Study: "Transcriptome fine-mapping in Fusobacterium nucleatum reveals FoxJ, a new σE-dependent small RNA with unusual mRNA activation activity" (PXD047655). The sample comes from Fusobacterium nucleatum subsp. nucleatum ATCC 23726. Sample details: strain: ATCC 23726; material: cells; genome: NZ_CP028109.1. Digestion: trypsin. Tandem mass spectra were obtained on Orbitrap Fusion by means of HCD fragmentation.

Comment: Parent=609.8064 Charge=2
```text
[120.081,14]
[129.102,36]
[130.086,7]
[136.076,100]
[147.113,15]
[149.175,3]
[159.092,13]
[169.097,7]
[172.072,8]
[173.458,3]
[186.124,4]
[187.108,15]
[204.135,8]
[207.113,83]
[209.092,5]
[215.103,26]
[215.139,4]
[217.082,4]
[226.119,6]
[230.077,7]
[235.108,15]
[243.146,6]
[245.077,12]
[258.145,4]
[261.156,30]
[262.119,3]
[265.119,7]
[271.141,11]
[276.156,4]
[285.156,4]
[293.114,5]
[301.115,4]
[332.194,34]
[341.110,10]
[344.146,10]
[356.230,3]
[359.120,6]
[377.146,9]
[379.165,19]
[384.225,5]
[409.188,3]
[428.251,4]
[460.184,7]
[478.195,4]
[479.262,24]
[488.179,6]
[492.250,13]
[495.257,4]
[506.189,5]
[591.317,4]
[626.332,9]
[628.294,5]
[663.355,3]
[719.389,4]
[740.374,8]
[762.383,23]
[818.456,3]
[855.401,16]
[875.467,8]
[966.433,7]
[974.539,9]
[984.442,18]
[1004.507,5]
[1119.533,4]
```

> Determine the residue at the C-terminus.
Lysine, symbol K.

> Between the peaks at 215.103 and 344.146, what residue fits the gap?
Observed 129.043, residue mass 129.043, matched to glutamate (E).

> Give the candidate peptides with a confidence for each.
VDELGNVICEK (99%)

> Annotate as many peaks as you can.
[(147.113, "y1"), (276.156, "y2"), (379.165, "y3"), (492.250, "y4"), (591.317, "y5"), (762.383, "y7"), (875.467, "y8"), (1004.507, "y9"), (1119.533, "y10"), (215.103, "b2"), (344.146, "b3"), (628.294, "b6"), (129.102, "y1-H2O"), (130.086, "y1-NH3"), (258.145, "y2-H2O"), (187.108, "a2"), (271.141, "GNV internal"), (285.156, "LGN internal"), (384.225, "LGNV internal")]

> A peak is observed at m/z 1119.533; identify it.
m/z 1119.533 represents y10, namely the last 10 residues (DELGNVICEK), charge 1+.

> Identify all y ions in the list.
y1, y2, y3, y4, y5, y7, y8, y9 and y10.